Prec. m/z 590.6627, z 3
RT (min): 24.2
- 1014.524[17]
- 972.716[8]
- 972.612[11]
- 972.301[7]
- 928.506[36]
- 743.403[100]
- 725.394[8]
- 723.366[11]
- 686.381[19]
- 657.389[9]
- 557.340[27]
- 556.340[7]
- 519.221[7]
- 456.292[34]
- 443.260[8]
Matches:
1) TNKVITVGDVGETPALR [0.99]
Calculated monoisotopic mass: 1768.9683 Da | Mass error: -1.2 ppm | Intensity explained: 86% | Backbone bonds with an ion: 9 of 16 | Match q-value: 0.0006 | Source protein: Uncharacterized protein (SS50377_16579, V6LIK0) | Position in protein: 373-389 | Precursor neutral mass: 1768.966 Da | Order taken from the database: T1-V4, G8-D9, P14-R17
Interpreted peaks: 743.403 (y7) | 928.506 (b9) | 456.292 (y4) | 557.340 (y5) | 686.381 (y6) | 1014.524 (y10) | 657.389 (b6) | 443.260 (b4) | 725.394 (y7-H2O) | 556.340 (b5)

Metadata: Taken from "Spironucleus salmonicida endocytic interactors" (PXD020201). Origin (species): Spironucleus salmonicida. Native anti-HA co-immunoprecipitation from wild-type and HA-CHC transgenic S. salmonicida trophozoites without cross-linking; SDS-PAGE, Instant blue staining, in-gel trypsin digestion; label-free LC-MS/MS on Orbitrap Fusion Lumos; Scaffold spectral-count filtering. Protein cleavage by trypsin. MS/MS acquired on Orbitrap Fusion Lumos.